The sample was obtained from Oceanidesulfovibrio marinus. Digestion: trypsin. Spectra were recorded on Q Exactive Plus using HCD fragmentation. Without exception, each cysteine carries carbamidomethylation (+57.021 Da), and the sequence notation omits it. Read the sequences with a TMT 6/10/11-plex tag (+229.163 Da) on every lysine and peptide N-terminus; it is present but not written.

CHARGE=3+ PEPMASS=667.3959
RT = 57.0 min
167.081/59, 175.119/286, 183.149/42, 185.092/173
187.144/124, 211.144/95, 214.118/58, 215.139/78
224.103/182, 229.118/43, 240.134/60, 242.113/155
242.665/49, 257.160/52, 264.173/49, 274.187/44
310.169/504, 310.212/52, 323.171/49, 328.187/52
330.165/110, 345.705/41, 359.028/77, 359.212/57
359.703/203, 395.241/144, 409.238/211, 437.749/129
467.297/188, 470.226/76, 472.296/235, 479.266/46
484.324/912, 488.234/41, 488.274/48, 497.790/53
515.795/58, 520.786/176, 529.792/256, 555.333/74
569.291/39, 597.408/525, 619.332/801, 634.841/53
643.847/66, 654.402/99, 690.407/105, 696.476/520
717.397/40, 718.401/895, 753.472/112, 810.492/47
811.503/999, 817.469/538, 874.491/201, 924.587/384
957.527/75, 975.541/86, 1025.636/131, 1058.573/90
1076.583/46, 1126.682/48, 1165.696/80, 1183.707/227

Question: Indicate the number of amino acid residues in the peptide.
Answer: Peptide length = 16 residues.

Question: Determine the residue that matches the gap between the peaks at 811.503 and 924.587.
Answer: Peak-to-peak difference 113.084; matches leucine or isoleucine (L/I), residue mass 113.084.

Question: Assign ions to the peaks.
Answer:
- y1, 175.119
- internal LP-CO, 183.149
- internal TL-CO, 187.144
- internal LP, 211.144
- internal TL, 215.139
- internal LD, 229.118
- y4^2, 242.665
- y2-NH3, 257.160
- y2, 274.187
- internal VLP, 310.212
- internal LDV, 328.187
- internal TLD, 330.165
- b1, 359.212
- y4-NH3, 467.297
- b2, 472.296
- y4, 484.324
- y10-NH3^2, 555.333
- y5, 597.408
- b3, 619.332
- b4-CH4SO, 654.402
- a4, 690.407
- y6, 696.476
- b4, 718.401
- b5-CH4SO, 753.472
- b6-CH4SO, 810.492
- y7, 811.503
- b5, 817.469
- b6, 874.491
- y8, 924.587
- b7-H2O, 957.527
- b7, 975.541
- y9, 1025.636
- b8-H2O, 1058.573
- b8, 1076.583
- y10, 1126.682
- y11-H2O, 1165.696
- y11, 1183.707

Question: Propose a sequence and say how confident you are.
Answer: ELM[Oxidation]VVGTTLDVLPLVR
Probability: 0.99
Other candidates: none found

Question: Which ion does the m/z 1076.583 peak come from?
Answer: The peak at m/z 1076.583 is the ion b8, which here means the first 8 residues (ELMVVGTT), charge 1+.